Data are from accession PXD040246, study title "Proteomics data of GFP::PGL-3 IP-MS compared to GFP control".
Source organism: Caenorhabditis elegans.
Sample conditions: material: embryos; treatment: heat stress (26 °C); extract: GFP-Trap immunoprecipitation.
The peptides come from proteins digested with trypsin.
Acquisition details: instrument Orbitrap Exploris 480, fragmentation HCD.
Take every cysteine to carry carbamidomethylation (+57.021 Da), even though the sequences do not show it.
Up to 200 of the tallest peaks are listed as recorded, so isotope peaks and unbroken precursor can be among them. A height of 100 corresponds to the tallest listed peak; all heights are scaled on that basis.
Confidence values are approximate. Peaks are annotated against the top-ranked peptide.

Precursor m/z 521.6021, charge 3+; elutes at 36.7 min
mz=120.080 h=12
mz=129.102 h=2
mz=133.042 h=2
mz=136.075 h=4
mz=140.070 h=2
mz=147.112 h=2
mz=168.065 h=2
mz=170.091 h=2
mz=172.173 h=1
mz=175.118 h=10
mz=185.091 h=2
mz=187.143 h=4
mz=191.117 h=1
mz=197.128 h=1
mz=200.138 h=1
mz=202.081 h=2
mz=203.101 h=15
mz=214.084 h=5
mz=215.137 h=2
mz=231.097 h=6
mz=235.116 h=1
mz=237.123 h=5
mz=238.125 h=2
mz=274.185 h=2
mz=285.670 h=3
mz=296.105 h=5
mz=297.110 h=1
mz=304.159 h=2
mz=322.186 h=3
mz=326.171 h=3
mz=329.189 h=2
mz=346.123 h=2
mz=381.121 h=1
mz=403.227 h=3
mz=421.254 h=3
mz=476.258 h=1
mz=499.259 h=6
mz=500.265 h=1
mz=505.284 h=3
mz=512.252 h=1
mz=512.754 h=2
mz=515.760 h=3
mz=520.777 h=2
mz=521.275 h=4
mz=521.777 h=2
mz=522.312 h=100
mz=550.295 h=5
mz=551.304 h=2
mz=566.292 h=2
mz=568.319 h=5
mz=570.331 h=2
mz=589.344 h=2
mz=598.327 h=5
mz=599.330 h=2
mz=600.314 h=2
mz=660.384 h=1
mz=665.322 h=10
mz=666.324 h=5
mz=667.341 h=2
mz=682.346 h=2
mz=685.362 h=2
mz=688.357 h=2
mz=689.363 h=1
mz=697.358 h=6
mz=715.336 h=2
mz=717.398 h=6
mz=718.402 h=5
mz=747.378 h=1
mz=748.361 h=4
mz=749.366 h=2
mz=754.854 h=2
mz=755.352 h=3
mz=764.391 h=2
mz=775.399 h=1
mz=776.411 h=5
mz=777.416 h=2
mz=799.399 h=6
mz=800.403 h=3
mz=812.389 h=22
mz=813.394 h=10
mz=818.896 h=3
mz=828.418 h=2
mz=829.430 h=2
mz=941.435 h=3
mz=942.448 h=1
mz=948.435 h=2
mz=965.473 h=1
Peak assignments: y1 +R = 175.12, y2 +E = 304.16, y3 +V = 403.23, y4 +F = 550.30, y5 +D = 665.32, y6 +V = 764.39, y8 +SN = 965.47, b5 = 499.26, b6 +V = 598.33, b7 +S = 685.36, b8 +N = 799.40, y8-NH3 = 948.44, b7-H2O = 667.34, a6 = 570.33, immonium F = 120.08, b5 iso1 = 500.27, b6 iso1 = 599.33, y5 iso1 = 666.32, b8 iso1 = 800.40
Proposed sequence: GRGDLVSNVDFVER
ID confidence: 0.99
Also possible: none
Precursor mass error: -0.3 ppm
Cleavages seen: 9 of 13
Protein's organism: Caenorhabditis elegans
Observed mass: 1561.784 Da